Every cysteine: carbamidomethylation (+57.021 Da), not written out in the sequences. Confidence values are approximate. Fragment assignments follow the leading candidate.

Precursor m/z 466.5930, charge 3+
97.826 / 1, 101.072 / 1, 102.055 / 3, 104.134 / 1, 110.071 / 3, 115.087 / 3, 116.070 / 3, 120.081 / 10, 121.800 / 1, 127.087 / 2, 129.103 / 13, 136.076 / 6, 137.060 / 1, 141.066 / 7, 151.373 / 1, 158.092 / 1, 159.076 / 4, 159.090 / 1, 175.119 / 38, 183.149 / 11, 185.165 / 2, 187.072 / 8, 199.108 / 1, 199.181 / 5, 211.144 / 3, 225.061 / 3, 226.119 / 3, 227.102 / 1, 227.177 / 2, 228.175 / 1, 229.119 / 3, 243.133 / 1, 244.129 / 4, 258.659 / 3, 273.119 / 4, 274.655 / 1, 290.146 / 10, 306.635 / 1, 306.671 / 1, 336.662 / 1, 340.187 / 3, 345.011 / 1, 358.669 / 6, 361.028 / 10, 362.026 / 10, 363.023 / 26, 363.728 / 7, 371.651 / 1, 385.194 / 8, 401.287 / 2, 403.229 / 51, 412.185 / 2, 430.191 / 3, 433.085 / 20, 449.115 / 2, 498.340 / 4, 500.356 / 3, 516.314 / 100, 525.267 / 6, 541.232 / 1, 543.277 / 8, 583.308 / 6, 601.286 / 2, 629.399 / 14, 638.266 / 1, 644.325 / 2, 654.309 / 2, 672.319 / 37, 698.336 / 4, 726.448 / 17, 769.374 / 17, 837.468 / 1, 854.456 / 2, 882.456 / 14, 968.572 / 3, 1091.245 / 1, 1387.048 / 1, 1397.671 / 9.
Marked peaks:
ion	m/z
y1	175.119
y2	290.146
y3	403.229
y4	516.314
y4^2	258.659
y5	629.399
y6	726.448
y6^2	363.728
y8	968.572
b2	187.072
b4	430.191
b5	543.277
b6	672.319
b6^2	336.662
b7	769.374
b7^2	385.194
b8	882.456
y1-NH3	158.092
y2-NH3	273.119
b4-H2O	412.185
b5-H2O	525.267
b6-H2O	654.309
a2	159.076
a6	644.325
a8	854.456
int. PI-CO	183.149
int. EP-CO	199.108
int. II-CO	199.181
int. PI	211.144
int. EP	227.102
int. II	227.177
int. LD	229.119
int. LE	243.133
int. DK	244.129
int. LEP	340.187
immonium E	102.055
Putative peptide: ADDKLEPIILDR
P(correct): 99%
Calculated monoisotopic mass: 1396.7562 Da | Precursor error: +0.7 ppm | Cleavages seen: 9 of 11 | Species: Pseudomonas aeruginosa | Observed mass: 1396.757 Da | Residues whose order the peaks leave open: A1-D2, D3-K4

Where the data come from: Sampled organism(s): Pseudomonas aeruginosa BWHPSA046. Protein digestion was performed with trypsin. The data come from Q Exactive Plus. Processing: isotope clusters collapsed and converted to charge 1; other peaks left as measured.